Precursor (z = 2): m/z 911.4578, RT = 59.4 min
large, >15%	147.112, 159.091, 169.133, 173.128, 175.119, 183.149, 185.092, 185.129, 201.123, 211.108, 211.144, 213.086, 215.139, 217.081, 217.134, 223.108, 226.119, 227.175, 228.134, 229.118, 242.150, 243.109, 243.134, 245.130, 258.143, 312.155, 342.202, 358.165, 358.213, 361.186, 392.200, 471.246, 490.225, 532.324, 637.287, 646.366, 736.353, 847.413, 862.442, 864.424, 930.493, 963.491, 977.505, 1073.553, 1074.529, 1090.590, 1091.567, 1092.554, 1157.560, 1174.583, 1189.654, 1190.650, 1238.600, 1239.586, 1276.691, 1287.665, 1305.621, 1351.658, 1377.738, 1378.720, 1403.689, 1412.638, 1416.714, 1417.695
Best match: SDNQTSVLIQVFEGER, very high, 99%
Intensity explained: 26%; Backbone bonds with an ion: 9 of 15; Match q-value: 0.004; Neutral mass: 1820.901 Da; Residues the ladder does not order: S1-Q4, Q10-F12, G14-E15
Ion assignments: {"175.12": "y1", "361.19": "y3", "490.23": "y4", "864.42": "y7", "977.51": "y8", "1073.55": "y9-NH3", "1090.59": "y9", "1189.65": "y10", "1190.65": "y10+i", "1276.69": "y11", "1377.74": "y12"}

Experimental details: The proteins had been digested by trypsin. Tandem mass spectra were obtained on Orbitrap Fusion Lumos.